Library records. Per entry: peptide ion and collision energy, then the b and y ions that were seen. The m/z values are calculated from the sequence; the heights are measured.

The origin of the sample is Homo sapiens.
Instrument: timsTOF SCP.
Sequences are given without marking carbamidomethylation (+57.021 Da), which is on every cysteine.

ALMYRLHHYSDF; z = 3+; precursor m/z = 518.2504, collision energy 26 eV
281.113,454 "y2"
479.232,671 "b4"
511.771,320 "b8²⁺"
531.209,351 "y4"
593.303,315 "b9²⁺"
619.291,490 "y9²⁺"
635.333,283 "b5"
636.819,477 "b10²⁺"
668.267,347 "y5"
684.811,999 "y10²⁺"
694.332,347 "b11²⁺"
741.353,747 "y11²⁺"
885.476,419 "b7"

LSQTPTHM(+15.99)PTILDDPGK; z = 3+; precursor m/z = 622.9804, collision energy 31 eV
301.187,595 "y3"
416.214,508 "y4"
430.230,468 "b4"
456.716,797 "b8²⁺"
531.241,283 "y5"
620.306,393 "y11²⁺"
644.325,751 "y6"
719.356,999 "y13²⁺"
757.409,549 "y7"
765.389,358 "b7"
769.880,404 "y14²⁺"
833.909,479 "y15²⁺"
858.457,404 "y8"
877.425,606 "y16²⁺"
955.509,115 "y9"

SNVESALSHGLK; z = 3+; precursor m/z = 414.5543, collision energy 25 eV
301.151,483 "b3"
317.218,260 "y3"
327.700,582 "y6²⁺"
363.219,384 "y7²⁺"
406.735,999 "y8²⁺"
430.193,223 "b4"
454.277,310 "y4"
471.256,400 "y9²⁺"
520.790,371 "y10²⁺"
541.309,520 "y5"
654.393,376 "y6"
725.430,359 "y7"
812.462,252 "y8"
941.505,149 "y9"

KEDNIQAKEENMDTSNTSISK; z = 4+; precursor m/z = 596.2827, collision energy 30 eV
234.145,363 "y2"
258.145,479 "b2"
373.172,503 "b3"
434.261,999 "y4"
487.215,636 "b4"
535.309,537 "y5"
593.291,776 "b10²⁺"
599.274,297 "y11²⁺"
600.299,958 "b5"
649.352,619 "y6"
650.312,751 "b11²⁺"
715.833,495 "b12²⁺"
728.357,660 "b6"
736.384,413 "y7"
773.346,809 "b13²⁺"
799.394,660 "b7"
837.431,818 "y8"
924.407,239 "b16²⁺"
927.489,305 "b8"
952.458,429 "y9"

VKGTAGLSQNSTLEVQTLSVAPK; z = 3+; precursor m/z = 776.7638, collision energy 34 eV
414.271,613 "y4"
422.250,176 "y8²⁺"
457.277,420 "b5"
471.785,999 "y9²⁺"
478.762,307 "b10²⁺"
501.303,937 "y5"
572.801,579 "b12²⁺"
614.387,358 "y6"
627.382,261 "b7"
629.344,601 "b13²⁺"
693.865,585 "b14²⁺"
714.414,295 "b8"
715.435,414 "y7"
743.399,375 "b15²⁺"
743.909,471 "y14²⁺"
807.428,619 "b16²⁺"
807.938,426 "y15²⁺"
843.493,528 "y8"
942.562,119 "y9"
1043.063,840 "b21²⁺"
1043.548,976 "b11"
1051.060,352 "y21²⁺"
1071.604,585 "y10"
1144.596,312 "b12"
1184.688,153 "y11"

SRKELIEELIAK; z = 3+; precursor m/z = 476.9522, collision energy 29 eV
331.234,425 "y3"
444.318,724 "y4"
493.269,999 "b8²⁺"
501.278,904 "b4"
573.361,456 "y5"
614.362,417 "b5"
702.403,511 "y6"
856.489,456 "b7"

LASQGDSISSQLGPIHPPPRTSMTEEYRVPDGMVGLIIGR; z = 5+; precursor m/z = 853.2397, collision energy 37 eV
345.224,882 "y3"
457.241,365 "b5"
458.309,933 "y4"
572.267,598 "b6"
628.414,539 "y6"
772.384,846 "b8"
859.416,839 "b9"
893.460,561 "b18²⁺"
902.475,999 "y16²⁺"
915.544,656 "y9"
952.999,875 "y17²⁺"
1074.506,474 "b11"
1244.612,627 "b13"

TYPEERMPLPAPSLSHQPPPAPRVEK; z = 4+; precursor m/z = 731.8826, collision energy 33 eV
265.118,475 "b2"
495.790,999 "y9²⁺"
628.349,299 "y11²⁺"
671.865,274 "y12²⁺"
771.923,512 "y14²⁺"
796.468,323 "y7"
820.449,658 "y15²⁺"
855.968,603 "y16²⁺"
904.494,366 "y17²⁺"
907.398,201 "b7"
990.573,378 "y9"
1117.535,292 "b9"
1118.632,463 "y10"

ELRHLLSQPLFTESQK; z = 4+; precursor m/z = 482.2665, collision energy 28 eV
362.203,392 "y3"
381.735,999 "b6²⁺"
425.251,999 "b7²⁺"
489.280,733 "b8²⁺"
491.246,584 "y4"
536.294,385 "b4"
592.294,584 "y5"
739.362,733 "y6"
849.494,880 "b7"
977.553,303 "b8"

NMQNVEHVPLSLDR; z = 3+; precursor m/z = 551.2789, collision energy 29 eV
246.091,513 "b2"
350.703,999 "y6²⁺"
468.767,891 "y8²⁺"
490.262,378 "y4"
525.245,135 "b9²⁺"
533.288,959 "y9²⁺"
603.346,891 "y5"
639.844,965 "y11²⁺"
700.399,925 "y6"
703.873,520 "y12²⁺"
769.393,898 "y13²⁺"
799.467,560 "y7"
853.362,304 "b7"
936.526,452 "y8"

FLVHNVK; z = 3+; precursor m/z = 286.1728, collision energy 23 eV
360.224,421 "y3"
360.228,359 "b3"
497.283,983 "y4"
497.287,999 "b4"
596.352,663 "y5"